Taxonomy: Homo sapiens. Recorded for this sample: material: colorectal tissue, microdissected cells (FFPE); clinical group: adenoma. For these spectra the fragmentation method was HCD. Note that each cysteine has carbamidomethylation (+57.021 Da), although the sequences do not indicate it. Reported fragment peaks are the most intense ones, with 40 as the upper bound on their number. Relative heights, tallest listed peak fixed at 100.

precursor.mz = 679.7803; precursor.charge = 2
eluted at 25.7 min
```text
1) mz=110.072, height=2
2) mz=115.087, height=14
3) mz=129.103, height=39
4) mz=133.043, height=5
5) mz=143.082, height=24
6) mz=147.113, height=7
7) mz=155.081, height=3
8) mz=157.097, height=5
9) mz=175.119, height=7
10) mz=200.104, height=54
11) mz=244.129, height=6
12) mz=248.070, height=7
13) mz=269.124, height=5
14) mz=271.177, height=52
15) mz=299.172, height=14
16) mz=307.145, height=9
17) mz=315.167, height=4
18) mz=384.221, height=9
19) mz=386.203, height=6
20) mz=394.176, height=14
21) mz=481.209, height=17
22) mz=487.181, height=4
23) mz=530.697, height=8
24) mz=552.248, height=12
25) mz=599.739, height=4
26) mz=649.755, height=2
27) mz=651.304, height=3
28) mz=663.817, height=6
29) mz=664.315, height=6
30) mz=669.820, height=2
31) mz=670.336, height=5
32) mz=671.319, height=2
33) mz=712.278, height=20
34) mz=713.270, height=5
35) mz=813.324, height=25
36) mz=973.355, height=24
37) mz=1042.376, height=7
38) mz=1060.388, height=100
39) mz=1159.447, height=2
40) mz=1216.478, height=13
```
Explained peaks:
| m/z | ion |
|---|---|
| 115.09 | a2 |
| 129.10 | y1-H2O |
| 133.04 | imm. C(cam) |
| 143.08 | b2 |
| 147.11 | y1 |
| 157.10 | internal GV |
| 200.10 | b3 |
| 244.13 | internal GVS |
| 248.07 | internal SC |
| 271.18 | a4 |
| 299.17 | b4 |
| 307.15 | y2 |
| 315.17 | internal AGVS |
| 386.20 | b5 |
| 394.18 | y3 |
| 481.21 | y4 |
| 487.18 | y8++ |
| 530.70 | y9++ |
| 552.25 | y5 |
| 599.74 | y11-H2O++ |
| 712.28 | y6 |
| 813.32 | y7 |
| 973.36 | y8 |
| 1042.38 | y9-H2O |
| 1060.39 | y9 |
| 1159.45 | y10 |
| 1216.48 | y11 |
Sequence: AAGVSCTCASSCK (99%)
Mods: only the fixed ones
Formula: C50H87N17O21S3
Mass error: +2.6 ppm
Matched intensity: 90%
Residues whose order the peaks leave open: none